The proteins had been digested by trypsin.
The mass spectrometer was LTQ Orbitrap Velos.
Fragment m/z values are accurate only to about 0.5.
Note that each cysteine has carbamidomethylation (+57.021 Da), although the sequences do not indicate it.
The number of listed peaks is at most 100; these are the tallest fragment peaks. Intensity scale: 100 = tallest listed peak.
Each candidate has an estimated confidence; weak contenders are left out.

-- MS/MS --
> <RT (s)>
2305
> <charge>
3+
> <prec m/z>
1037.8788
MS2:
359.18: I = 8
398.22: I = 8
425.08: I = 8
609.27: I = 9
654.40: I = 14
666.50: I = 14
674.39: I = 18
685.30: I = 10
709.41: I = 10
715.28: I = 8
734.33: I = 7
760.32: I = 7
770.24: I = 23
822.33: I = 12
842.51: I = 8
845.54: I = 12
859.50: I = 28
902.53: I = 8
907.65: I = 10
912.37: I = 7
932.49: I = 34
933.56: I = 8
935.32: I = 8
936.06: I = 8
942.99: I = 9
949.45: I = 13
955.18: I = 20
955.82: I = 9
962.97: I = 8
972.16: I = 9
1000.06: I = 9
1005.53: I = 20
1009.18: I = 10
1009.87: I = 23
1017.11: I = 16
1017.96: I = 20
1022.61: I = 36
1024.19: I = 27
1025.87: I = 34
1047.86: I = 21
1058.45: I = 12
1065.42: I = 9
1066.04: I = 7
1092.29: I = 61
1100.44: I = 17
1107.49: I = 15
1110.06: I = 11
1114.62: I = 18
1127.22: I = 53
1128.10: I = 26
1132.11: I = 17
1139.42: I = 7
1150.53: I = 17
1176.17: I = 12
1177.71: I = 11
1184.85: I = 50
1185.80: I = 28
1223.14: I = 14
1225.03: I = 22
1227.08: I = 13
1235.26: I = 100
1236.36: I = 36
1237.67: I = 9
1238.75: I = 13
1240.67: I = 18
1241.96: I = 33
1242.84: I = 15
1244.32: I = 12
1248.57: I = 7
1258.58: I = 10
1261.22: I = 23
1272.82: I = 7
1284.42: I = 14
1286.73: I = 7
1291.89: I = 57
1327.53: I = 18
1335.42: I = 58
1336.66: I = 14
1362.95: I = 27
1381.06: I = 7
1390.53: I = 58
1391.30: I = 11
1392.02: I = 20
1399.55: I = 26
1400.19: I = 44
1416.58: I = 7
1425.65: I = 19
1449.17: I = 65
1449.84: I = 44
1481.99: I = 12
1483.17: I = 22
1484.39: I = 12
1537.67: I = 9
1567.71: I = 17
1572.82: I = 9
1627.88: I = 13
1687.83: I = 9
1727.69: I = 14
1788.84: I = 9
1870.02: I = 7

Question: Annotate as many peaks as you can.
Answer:
1537.67  y13
1870.02  y17
935.32  y17(2+)
1127.22  y21(2+)
1184.85  y22(2+)
1235.26  y23(2+)
1291.89  y24(2+)
1335.42  y25(2+)
1399.55  y26(2+)
1449.17  y27(2+)
1009.18  y28(3+)
859.50  b8
1114.62  b11
1416.58  b14
1687.83  b17
1788.84  b18
1225.03  b24(2+)
1362.95  b26(2+)
1483.17  b28(2+)
425.08  b4-H2O
842.51  b8-NH3
912.37  b9-H2O
902.53  a9

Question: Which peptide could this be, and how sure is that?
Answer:
* SKVQSLTDALAQSSASLTSSQDKNLYLQK (prob. 0.99)